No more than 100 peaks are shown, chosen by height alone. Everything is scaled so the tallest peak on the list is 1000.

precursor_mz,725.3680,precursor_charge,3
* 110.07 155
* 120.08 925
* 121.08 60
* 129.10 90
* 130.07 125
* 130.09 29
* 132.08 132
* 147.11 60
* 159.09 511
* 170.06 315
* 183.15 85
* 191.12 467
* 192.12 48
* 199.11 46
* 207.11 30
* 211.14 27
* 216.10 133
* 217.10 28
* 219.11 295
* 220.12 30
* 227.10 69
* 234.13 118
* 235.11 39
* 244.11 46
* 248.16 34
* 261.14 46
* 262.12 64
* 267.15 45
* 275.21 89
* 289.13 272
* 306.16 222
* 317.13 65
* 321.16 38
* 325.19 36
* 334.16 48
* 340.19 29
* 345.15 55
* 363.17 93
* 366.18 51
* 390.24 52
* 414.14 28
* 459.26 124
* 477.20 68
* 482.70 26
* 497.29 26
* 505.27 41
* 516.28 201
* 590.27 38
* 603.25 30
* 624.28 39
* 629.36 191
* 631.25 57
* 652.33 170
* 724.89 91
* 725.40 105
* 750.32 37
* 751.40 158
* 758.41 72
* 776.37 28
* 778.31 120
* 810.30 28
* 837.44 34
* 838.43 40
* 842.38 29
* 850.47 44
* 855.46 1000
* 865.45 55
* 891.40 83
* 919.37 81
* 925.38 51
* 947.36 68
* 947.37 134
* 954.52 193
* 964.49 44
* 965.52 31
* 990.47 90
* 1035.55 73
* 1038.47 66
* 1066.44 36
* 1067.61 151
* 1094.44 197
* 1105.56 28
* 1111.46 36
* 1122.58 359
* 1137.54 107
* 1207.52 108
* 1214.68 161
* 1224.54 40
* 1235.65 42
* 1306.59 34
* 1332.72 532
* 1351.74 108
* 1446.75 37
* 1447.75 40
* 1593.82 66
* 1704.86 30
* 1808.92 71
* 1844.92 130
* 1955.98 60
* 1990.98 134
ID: AFFSQFNPISANVVFDDKK
Chance of being right: 0.99
Other contenders: none
PTMs: none
Formula: C102H148N24O29
Monoisotopic mass: 2173.0844 Da
Error: -1.0 ppm
Matched intensity: 36%
Cleavages seen: 15 of 18
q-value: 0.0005
Protein match: RRM domain-containing protein (LOC100835994, I1J161)
Protein positions: 192-210
Precursor neutral mass: 2173.082 Da
Explained peaks: y1 at 147.11, y2 at 275.21, y3 at 390.24, y4 at 505.27, y5 at 652.33, y6 at 751.40, y7 at 850.47, y9 at 1035.55, y10 at 1122.58, y11 at 1235.65, y12 at 1332.72, y13 at 1446.75, y14 at 1593.82, y16 at 1808.92, y17 at 1955.98, b2 at 219.11, b3 at 366.18, b7 at 842.38, y1-H2O at 129.10, y1-NH3 at 130.09, y10-NH3 at 1105.56, y15-NH3 at 1704.86, a2 at 191.12, int NPI at 325.19, int FSQ at 363.17, F immonium at 120.08, F immonium 13C at 121.08, a2 13C at 192.12, b2 13C at 220.12, y13 13C at 1447.75

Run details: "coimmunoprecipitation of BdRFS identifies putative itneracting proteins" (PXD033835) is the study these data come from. The sample was prepared from Brachypodium distachyon. Experimental condition: material: leaf; health: healthy; extract: co-immunoprecipitation eluate, in-gel trypsin digest. Peptides were generated by digestion with trypsin. Data were collected on Q Exactive HF. Multiply charged fragments may be listed at their singly charged m/z, since the data were charge-deconvoluted.